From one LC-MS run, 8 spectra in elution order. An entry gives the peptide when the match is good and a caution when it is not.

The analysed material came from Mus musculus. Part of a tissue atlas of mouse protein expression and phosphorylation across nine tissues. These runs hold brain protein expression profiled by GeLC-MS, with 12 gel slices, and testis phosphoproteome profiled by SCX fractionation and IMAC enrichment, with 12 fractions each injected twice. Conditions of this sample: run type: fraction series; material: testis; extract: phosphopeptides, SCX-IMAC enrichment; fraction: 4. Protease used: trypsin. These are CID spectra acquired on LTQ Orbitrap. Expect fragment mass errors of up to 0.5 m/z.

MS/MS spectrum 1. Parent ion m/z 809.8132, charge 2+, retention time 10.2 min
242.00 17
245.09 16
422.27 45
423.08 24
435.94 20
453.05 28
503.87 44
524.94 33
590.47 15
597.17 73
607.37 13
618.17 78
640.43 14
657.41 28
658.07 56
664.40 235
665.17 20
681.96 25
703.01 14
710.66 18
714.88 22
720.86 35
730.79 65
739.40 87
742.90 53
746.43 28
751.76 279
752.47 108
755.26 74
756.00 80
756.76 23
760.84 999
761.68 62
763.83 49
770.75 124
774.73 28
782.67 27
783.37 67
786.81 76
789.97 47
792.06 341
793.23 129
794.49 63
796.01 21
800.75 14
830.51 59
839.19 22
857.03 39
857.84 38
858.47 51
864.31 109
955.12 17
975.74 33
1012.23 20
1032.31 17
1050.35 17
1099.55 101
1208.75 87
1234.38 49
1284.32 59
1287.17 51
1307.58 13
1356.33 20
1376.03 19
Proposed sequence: ASEGS(ph)GGEAEGGQSTSK (95%)
Modifications: phosphorylation on S5
Fragment annotation: y4 = 422.27; y7 = 664.40; y15-H3PO4^2 = 681.96; y15^2 = 730.79; b8 = 755.26; p-H3PO4^2 = 760.84; y9 = 864.31; b11 = 1012.23; b13-H3PO4 = 1099.55; b14 = 1284.32

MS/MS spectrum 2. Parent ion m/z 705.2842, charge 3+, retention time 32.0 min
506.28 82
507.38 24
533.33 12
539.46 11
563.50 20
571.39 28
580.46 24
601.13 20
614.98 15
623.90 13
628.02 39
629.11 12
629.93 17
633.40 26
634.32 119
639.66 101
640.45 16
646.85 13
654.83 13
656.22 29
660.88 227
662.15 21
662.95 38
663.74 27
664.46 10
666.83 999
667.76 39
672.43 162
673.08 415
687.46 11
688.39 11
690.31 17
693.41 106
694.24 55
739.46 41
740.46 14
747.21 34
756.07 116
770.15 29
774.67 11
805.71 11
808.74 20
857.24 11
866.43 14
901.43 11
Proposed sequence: (pyro)-QS(ph)PSSSPTHERSPS(ph)PSFR (30%) / (pyro)-QS(ph)PSSSPTHERS(ph)PSPSFR (20%) / (pyro)-QSPSSS(ph)PTHERSPS(ph)PSFR (15%) / (pyro)-QSPSSS(ph)PTHERS(ph)PSPSFR (10%)
Too few site-determining ions to place the modification firmly.
Fragment annotation, assuming the first: y4 = 506.28; y4 13C = 507.38; y5-NH3 = 656.22; y12^2 = 739.46; b14-H3PO4^2 = 756.07; y6 = 770.15

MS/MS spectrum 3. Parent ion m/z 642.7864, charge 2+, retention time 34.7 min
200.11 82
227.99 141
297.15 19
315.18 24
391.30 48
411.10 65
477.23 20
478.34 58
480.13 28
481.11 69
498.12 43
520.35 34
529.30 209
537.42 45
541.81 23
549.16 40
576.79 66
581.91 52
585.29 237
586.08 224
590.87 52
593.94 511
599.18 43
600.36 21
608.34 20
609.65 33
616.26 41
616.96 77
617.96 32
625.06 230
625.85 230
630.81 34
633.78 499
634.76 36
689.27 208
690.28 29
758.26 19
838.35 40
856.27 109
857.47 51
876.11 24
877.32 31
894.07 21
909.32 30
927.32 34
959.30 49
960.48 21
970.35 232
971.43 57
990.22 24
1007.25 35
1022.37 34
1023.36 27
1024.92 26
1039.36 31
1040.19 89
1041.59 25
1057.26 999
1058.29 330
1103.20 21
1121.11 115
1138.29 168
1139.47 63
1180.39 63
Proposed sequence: NLSNS(ph)PNSMIK (99%)
Modifications: phosphorylation on S5
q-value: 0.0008
Fragment annotation: a2 = 200.11; b2 = 227.99; b3-H2O = 297.15; b3 = 315.18; y3 = 391.30; b4-H2O = 411.10; y4 = 478.34; b5-H3PO4 = 498.12; y9^2 = 529.30; p-H3PO4^2 = 593.94; p-H2O^2 = 633.78; y6 = 689.27; y6 13C = 690.28; y7-H3PO4 = 758.26; y7-H2O = 838.35; y7 = 856.27; y7 13C = 857.47; b8-H2O = 876.11; b8-NH3 = 877.32; b9-H3PO4 = 927.32; y9-H3PO4 = 959.30; y9-H3PO4 13C = 960.48; y8 = 970.35; y8 13C = 971.43; b9-H2O = 1007.25; y9-H2O = 1039.36; y9-NH3 or b10-H3PO4 = 1040.19; y9 = 1057.26; y9 13C = 1058.29; b10 = 1138.29; b10 13C = 1139.47

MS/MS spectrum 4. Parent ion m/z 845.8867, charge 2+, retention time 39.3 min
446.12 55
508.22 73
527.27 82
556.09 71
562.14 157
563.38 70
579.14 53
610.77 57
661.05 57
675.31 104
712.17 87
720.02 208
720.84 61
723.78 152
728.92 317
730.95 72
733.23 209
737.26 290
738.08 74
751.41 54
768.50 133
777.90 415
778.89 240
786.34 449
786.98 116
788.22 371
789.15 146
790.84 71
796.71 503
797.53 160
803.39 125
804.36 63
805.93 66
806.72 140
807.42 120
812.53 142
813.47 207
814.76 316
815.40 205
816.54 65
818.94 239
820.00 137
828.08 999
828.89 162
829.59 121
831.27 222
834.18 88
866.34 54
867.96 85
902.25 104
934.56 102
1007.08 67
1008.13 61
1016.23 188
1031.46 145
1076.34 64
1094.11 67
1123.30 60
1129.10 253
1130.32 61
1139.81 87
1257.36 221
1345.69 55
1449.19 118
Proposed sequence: LKS(ph)STSFANIQENAT (45%) / LKSS(ph)TSFANIQENAT (30%) / LKSST(ph)SFANIQENAT (10%) / LKSSTS(ph)FANIQENAT (10%)
Too few site-determining ions to place the modification firmly.
Fragment annotation, assuming the first: y5 = 562.14; b5-H2O = 579.14; y6 = 675.31; b7-H3PO4 = 733.23; b14-H3PO4^2 = 737.26; b14^2 = 786.34; p-H3PO4^2 = 796.71; b7 = 831.27; b8 = 902.25; b9 = 1016.23; b10-H3PO4 = 1031.46; y10-H2O = 1076.34; b11 = 1257.36; y13 = 1449.19

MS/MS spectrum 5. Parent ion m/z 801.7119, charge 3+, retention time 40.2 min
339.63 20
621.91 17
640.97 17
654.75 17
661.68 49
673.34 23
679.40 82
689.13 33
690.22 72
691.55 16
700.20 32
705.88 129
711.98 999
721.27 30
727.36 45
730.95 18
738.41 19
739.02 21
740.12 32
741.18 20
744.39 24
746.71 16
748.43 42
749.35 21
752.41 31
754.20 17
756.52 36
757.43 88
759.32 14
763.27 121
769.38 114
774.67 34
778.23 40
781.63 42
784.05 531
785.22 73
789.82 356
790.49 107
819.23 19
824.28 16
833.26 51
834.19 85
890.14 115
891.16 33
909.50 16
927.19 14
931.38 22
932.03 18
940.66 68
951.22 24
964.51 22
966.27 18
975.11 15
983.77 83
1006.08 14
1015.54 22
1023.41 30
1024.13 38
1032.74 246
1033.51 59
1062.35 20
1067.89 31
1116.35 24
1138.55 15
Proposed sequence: ATS(ph)PSTLVSTGPSSRS(ph)PATTLPK (55%) / ATS(ph)PSTLVSTGPSS(ph)RSPATTLPK (10%) / ATS(ph)PSTLVSTGPS(ph)SRSPATTLPK (10%) / AT(ph)SPSTLVSTGPSSRS(ph)PATTLPK (5%)
Too few site-determining ions to place the modification firmly.
Fragment annotation, assuming the first: y21-H3PO4^3 = 711.98; y7 = 727.36; p-H3PO4^3 = 769.38; y15^2 = 784.05; b16-H3PO4^2 = 789.82; y17^2 = 890.14; y18^2 = 940.66; y20-H3PO4^2 or y19^2 = 983.77; y20^2 = 1032.74

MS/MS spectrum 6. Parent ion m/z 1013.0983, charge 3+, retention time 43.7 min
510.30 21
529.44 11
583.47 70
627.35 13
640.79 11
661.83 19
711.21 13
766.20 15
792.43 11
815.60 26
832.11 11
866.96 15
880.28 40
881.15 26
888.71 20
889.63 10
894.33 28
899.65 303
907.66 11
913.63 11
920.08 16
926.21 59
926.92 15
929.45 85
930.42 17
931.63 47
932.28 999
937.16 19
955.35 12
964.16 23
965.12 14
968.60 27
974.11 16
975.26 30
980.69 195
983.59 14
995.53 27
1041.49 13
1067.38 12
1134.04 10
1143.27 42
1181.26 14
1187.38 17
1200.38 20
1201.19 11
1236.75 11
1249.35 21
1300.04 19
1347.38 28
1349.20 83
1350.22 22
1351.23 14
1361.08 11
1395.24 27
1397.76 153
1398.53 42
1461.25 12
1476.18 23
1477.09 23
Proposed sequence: DQPPEADGQELPLEAS(ph)DPESRS(ph)PLSGR (60%) / DQPPEADGQELPLEAS(ph)DPES(ph)RSPLSGR (15%) / DQPPEADGQELPLEASDPES(ph)RS(ph)PLSGR (10%) / DQPPEADGQELPLEAS(ph)DPESRSPLS(ph)GR (5%)
Too few site-determining ions to place the modification firmly.
Fragment annotation, assuming the first: y10^2 = 583.47; y16-H3PO4^2 = 880.28; y25-H3PO4^3 or y24^3 = 899.65; y16^2 = 929.45; y25^3 = 932.28; p-H3PO4^3 = 980.69; y20^2 = 1143.27; y21^2 = 1200.38; y24^2 = 1349.20; y25^2 = 1397.76

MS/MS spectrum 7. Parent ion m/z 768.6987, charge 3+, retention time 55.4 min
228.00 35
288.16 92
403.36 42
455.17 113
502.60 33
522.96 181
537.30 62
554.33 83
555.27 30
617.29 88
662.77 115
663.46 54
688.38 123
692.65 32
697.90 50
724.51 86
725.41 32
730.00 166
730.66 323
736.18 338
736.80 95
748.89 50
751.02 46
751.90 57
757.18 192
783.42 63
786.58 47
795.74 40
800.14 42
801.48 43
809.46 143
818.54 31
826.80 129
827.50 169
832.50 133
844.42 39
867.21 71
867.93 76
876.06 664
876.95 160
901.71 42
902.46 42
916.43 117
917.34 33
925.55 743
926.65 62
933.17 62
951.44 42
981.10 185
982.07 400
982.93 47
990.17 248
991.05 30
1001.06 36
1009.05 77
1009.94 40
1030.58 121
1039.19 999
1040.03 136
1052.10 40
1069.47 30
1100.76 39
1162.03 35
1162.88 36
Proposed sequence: NLNLVSS(ph)TAS(ph)IKDLADVDLR (80%) / NLNLVSST(ph)AS(ph)IKDLADVDLR (5%) / NLNLVS(ph)STAS(ph)IKDLADVDLR (5%) / NLNLVSS(ph)T(ph)ASIKDLADVDLR (5%)
Too few site-determining ions to place the modification firmly.
Fragment annotation, assuming the first: b2 = 228.00; y2 = 288.16; b4 = 455.17; y9^2 = 522.96; b5-NH3 = 537.30; b5 = 554.33; b5 13C = 555.27; y5 = 617.29; y11^2 = 662.77; y6 = 688.38; y19^3 = 730.66; p-H3PO4^3 = 736.18; y13^2 = 748.89; y7 = 801.48; y15-H3PO4^2 = 826.80; y14^2 = 832.50; b15^2 = 844.42; y15^2 = 876.06; b17-H3PO4^2 = 902.46; y8 = 916.43; y8 13C = 917.34; y16^2 = 925.55; y17-H3PO4^2 = 933.17; b17^2 = 951.44; y17^2 = 982.07; y18-H3PO4^2 = 990.17; b18^2 = 1009.05; y18^2 = 1039.19

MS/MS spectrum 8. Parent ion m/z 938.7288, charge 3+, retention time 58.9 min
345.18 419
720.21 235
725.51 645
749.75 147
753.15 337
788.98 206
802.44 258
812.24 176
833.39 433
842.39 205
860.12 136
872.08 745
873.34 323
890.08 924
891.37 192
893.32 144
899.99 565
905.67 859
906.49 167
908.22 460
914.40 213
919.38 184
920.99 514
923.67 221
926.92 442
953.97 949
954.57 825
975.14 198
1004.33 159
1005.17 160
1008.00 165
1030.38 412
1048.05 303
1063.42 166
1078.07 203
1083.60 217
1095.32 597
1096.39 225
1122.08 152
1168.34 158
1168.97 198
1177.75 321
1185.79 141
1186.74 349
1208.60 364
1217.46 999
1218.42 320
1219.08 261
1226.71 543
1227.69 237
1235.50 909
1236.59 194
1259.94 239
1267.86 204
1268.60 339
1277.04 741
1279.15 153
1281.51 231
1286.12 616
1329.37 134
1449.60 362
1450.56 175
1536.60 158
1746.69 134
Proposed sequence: RAS(ph)S(ph)SASTPWSSPASVDFMEEVTPK (45%) / RAS(ph)SS(ph)ASTPWSSPASVDFMEEVTPK (25%) / RASS(ph)S(ph)ASTPWSSPASVDFMEEVTPK (25%)
Too few site-determining ions to place the modification firmly.
Fragment annotation, assuming the first: y3 = 345.18; b6 = 720.21; y13^2 = 725.51; y15^2 = 812.24; y7 = 833.39; b16^2 = 860.12; b8 = 908.22; y17^2 = 953.97; y18^2 = 1004.33; b9 = 1005.17; b19-H3PO4^2 = 1008.00; y19^2 = 1048.05; y20^2 = 1083.60; y9 = 1095.32; y9 13C = 1096.39; b21^2 = 1185.79; b22-H3PO4^2 = 1186.74; b22^2 = 1235.50; b23-H2O^2 = 1277.04; y11 = 1281.51; b23^2 = 1286.12; y24^2 = 1329.37; y13 = 1449.60; y13 13C = 1450.56; y14 = 1536.60